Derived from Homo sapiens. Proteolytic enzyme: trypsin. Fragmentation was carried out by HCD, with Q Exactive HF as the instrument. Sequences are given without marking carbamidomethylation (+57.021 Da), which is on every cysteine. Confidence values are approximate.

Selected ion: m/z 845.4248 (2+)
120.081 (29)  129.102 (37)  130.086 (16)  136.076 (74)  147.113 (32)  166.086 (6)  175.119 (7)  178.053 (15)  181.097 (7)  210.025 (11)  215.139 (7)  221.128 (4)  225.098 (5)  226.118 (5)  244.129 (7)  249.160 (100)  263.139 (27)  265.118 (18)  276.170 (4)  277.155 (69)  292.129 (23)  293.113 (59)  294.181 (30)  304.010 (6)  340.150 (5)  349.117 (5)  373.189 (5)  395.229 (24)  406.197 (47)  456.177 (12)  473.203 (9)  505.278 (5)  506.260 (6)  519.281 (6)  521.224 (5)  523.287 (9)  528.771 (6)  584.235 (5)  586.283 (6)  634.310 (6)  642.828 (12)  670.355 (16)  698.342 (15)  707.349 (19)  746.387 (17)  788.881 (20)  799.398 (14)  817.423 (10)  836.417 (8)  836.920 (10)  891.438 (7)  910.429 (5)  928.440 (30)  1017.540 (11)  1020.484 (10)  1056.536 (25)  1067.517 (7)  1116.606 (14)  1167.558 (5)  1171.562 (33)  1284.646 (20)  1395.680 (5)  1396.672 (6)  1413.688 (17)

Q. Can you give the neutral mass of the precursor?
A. Neutral mass: 1688.835 Da; formula: (m/z − 1.00728) × 2.

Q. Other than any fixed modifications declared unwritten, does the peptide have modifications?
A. No, there is none to report.

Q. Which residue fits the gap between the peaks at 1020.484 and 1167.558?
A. That is a gap of 147.074, so it matches phenylalanine (F) (residue mass 147.068).

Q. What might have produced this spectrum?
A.
* LYELDKEEFQTFK [0.99]

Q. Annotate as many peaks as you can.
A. 249.160 [a2], 136.076 [Imm-Y], 277.155 [b2], 293.113 [internal YE], 406.197 [b3], 129.102 [y1-H2O], 1171.562 [y9], 147.113 [y1], 928.440 [y7], 294.181 [y2], 120.081 [Imm-F], 1056.536 [y8], 395.229 [y3], 788.881 [y12(2+)], 1284.646 [y10], 707.349 [y11(2+)], 265.118 [internal YE-CO], 1413.688 [y11], 130.086 [y1-NH3], 670.355 [y5], 698.342 [y11-H2O(2+)], 799.398 [y6], 642.828 [y10(2+)], 1020.484 [b8], 836.920 [parent-H2O(2+)+i], 523.287 [y4], 836.417 [parent-H2O(2+)], 891.438 [b7], 244.129 [internal DK], 528.771 [y8(2+)], 1396.672 [b11], 586.283 [y9(2+)], 634.310 [b5], 519.281 [b4], 506.260 [y4-NH3], 910.429 [y7-H2O], 1167.558 [b9], 521.224 [internal YELD], 373.189 [b6-NH3(2+)], 1395.680 [y11-H2O], 505.278 [y4-H2O], 276.170 [y2-H2O]

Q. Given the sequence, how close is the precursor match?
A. The calculated value is m/z 845.4222, and the resulting error is +3.1 ppm.

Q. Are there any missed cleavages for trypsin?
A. 1 left uncut: after K6.